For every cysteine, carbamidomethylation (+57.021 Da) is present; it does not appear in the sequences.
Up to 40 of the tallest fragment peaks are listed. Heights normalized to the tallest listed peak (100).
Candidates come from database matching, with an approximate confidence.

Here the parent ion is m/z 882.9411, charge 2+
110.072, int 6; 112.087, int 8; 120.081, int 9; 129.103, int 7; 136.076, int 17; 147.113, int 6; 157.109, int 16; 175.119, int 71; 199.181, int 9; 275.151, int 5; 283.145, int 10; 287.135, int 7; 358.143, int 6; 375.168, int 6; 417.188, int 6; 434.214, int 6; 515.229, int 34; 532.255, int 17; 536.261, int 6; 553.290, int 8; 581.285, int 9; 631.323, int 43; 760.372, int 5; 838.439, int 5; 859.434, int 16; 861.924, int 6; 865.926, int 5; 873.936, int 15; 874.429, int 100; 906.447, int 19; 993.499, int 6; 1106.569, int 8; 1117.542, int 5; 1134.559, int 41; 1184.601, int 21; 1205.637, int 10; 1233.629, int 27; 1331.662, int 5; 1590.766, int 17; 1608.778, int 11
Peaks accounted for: 175.119 = y1; 532.255 = y4; 631.323 = y5; 760.372 = y6; 859.434 = y7; 1184.601 = y10; 1331.662 = y11; 1608.778 = y13; 434.214 = b3; 581.285 = b4; 906.447 = b7; 1134.559 = b9; 1233.629 = b10; 1590.766 = b13; 157.109 = y1-H2O; 287.135 = y2-NH3; 515.229 = y4-NH3; 417.188 = b3-NH3; 1117.542 = b9-NH3; 553.290 = a4; 1106.569 = a9; 1205.637 = a10; 873.936 = p-H2O²⁺; 874.429 = p-NH3²⁺; 358.143 = int(PME); 112.087 = R-NH3 immonium; 120.081 = F immonium; 136.076 = Y immonium
First choice: RYNFPVEVEVPMER [0.99]
Calculated mass: 1763.8665 Da; Share of listed intensity explained: 88%; Bond coverage: 8 of 13; Source protein: DNA-dependent protein kinase catalytic subunit (PRKDC, P78527); Location: 1987-2000; Neutral mass: 1763.868 Da

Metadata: The material is from Homo sapiens. Recorded for this sample: material: bladder tissue; method: LC-MS/MS, Q Exactive HF. The enzyme used for digestion was trypsin. Fragmentation type: HCD.